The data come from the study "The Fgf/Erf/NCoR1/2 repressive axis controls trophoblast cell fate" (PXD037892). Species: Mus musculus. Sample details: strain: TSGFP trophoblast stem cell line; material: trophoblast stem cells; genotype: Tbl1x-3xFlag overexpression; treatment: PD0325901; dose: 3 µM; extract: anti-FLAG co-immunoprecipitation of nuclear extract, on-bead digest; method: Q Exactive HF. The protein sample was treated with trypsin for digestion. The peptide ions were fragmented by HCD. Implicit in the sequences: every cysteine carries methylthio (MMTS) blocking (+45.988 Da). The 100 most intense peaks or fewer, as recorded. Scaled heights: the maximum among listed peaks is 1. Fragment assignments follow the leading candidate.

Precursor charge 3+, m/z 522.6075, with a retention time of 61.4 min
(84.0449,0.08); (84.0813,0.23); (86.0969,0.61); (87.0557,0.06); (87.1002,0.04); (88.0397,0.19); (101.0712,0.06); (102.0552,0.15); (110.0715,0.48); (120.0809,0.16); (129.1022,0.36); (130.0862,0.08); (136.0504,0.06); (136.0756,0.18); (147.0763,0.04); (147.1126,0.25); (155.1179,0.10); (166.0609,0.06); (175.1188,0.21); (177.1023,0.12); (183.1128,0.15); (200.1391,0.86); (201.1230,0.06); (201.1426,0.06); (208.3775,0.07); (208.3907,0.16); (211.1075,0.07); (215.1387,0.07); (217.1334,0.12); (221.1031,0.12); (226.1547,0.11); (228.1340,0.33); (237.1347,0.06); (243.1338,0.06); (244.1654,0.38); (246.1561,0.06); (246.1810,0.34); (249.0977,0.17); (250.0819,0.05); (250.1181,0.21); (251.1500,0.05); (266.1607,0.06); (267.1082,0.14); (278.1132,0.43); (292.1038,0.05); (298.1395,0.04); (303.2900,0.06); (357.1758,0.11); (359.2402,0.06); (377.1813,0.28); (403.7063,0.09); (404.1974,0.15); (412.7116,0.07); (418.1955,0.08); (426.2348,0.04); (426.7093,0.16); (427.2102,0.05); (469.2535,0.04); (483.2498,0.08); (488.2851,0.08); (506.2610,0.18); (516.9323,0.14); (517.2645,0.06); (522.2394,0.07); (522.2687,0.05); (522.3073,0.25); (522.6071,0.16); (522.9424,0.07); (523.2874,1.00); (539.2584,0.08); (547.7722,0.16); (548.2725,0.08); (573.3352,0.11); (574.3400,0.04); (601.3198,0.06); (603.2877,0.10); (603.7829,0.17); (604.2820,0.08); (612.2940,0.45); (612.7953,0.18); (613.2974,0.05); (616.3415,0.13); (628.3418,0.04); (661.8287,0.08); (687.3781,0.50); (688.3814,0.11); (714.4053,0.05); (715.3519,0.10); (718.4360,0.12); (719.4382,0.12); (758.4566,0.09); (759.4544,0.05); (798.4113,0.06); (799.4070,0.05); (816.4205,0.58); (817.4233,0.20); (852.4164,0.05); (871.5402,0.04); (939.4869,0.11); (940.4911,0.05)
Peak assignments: 147.11 y1 +K | 244.17 y2 +P | 601.32 y5 +EEV | 714.41 y6 +L | 426.23 y7^2 +H | 715.35 b6 | 852.42 b7 +H | 426.71 b7^2 | 483.25 b8^2 +L | 547.77 b9^2 +E | 612.29 b10^2 +E | 661.83 b11^2 +V | 129.10 y1-H2O | 130.09 y1-NH3 | 226.15 y2-H2O | 418.20 b7-NH3^2 | 539.26 b9-NH3^2 | 603.29 b10-H2O^2 | 603.78 b10-NH3^2 | 101.07 a1 | 516.93 p-NH3^3 | 522.61 p^3 | 84.04 imm(E-H2O) | 84.08 imm(K-NH3) | 86.10 imm(L/I) | 102.06 imm(E) | 110.07 imm(H) | 120.08 imm(F) | 87.10 imm(L/I) isotope | 427.21 b7^2 isotope | 517.26 p-NH3^3 isotope | 522.94 p^3 isotope | 548.27 b9^2 isotope | 604.28 b10-NH3^2 isotope | 612.80 b10^2 isotope | 613.30 b10^2 2nd isotope
Sequence: QERPFGHLEEVPK [secure, 99%]
Modifications: none; Error: +0.6 ppm; Matched intensity: 36%; Backbone bonds with an ion: 7 of 12; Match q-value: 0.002; Neutral mass: 1564.801 Da